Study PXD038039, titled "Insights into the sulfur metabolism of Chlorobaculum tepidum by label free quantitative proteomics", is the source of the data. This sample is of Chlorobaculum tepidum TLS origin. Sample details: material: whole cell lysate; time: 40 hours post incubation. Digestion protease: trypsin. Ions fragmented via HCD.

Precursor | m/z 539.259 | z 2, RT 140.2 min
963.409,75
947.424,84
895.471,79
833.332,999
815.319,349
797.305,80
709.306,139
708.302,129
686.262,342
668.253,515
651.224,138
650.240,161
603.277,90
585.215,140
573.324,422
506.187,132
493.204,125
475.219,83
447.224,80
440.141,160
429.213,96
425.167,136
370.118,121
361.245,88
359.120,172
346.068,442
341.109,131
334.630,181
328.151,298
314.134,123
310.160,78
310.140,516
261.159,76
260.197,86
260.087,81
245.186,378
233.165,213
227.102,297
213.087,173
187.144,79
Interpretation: QDDPETFIL
ID confidence: 99%
Other candidates: none close
Modified residues: none; Intensity explained: 49%; Bond coverage: 4 of 8; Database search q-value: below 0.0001; Source protein: Hydrogenase, iron-sulfur binding protein, putative (CT1248, Q8KD09); Organism: Chlorobaculum tepidum; Neutral mass: 1076.503 Da; Residues whose order the peaks leave open: Q1-D3, P4-E5
What each peak is: b7 at 833.332, int. PET-H2O at 310.140, b6-H2O at 668.253, y2 at 245.186, b7-H2O at 815.319, b6 at 686.262, int. PET at 328.151, b3 at 359.120, b5 at 585.215, b3-H2O at 341.109, int. PETF at 475.219